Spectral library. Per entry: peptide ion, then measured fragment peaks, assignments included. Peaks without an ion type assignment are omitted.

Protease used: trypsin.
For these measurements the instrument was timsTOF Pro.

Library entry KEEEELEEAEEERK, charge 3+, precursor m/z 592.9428
240.134=13 [b2-H2O]
303.214=24 [y2]
330.128=12 [EEA internal]
388.138=9 [EEE internal]
432.262=18 [y3]
501.224=14 [y8-H2O 2+]
561.301=11 [y4]
627.255=34 [b5-H2O]
645.269=45 [b5]
690.345=43 [y5]
743.367=17 [y6-H2O]
758.345=18 [b6]
761.379=100 [y6]
887.397=42 [b7]
890.422=56 [y7]
1019.463=42 [y8]
Posterior probability: 0.99